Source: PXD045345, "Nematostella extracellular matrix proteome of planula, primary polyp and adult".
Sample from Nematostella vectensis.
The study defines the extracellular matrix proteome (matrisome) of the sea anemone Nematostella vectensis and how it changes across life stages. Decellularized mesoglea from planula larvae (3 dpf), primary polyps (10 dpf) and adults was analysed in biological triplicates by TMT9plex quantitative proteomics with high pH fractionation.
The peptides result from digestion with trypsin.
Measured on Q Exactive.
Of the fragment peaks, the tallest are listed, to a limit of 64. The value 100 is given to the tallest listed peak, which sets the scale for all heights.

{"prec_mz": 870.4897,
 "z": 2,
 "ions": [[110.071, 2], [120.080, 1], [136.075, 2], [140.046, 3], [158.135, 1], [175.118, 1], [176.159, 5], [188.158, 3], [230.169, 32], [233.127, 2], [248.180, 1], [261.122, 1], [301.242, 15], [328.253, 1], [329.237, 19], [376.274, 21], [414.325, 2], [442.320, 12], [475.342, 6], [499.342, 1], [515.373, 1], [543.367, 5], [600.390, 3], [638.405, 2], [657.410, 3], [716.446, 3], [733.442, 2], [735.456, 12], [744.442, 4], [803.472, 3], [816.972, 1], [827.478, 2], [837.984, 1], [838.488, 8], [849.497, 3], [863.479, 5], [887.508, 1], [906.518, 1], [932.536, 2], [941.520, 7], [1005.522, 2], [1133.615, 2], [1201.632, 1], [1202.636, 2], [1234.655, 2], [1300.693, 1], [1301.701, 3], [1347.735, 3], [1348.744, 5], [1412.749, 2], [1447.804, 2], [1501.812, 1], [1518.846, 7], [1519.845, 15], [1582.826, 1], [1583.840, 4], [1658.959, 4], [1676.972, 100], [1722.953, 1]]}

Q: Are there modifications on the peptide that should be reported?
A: Yes. Present: a TMT 6/10/11-plex tag on the N-terminus, oxidation on M7 and a TMT 6/10/11-plex tag on K12.

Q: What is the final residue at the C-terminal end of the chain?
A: Residue: lysine (K).

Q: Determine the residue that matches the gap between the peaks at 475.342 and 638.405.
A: The peaks are 163.063 apart, matching tyrosine (Y) with residue mass 163.063.

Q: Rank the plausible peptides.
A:
* (tmt)-VLTGGSM(ox)NPYVK(tmt) (confidence 99%)

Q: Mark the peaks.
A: 376.274 (y1), 475.342 (y2), 638.405 (y3), 735.456 (y4), 849.497 (y5), 329.237 (b1), 442.320 (b2), 543.367 (b3), 600.390 (b4), 657.410 (b5), 744.442 (b6), 1005.522 (b8), 932.536 (y6-CH4SO), 1133.615 (y9-CH4SO), 1234.655 (y10-CH4SO), 1347.735 (y11-CH4SO), 827.478 (b7-CH4SO), 941.520 (b8-CH4SO), 1201.632 (b10-CH4SO), 301.242 (a1), 414.325 (a2), 515.373 (a3), 716.446 (a6), 838.488 (precursor-CH4SO++), 136.075 (Y immonium), 230.169 (cleaved tag)

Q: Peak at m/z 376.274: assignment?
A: m/z: 376.274 | Ion: y1 | Description: the last residue (K), charge 1+

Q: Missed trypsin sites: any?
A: Missed sites: 0.

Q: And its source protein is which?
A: alanine transaminase (NEMVEDRAFT_v1g236165, A7T0S1), residues 19 to 30.

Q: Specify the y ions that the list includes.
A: y1, y2, y3, y4 and y5.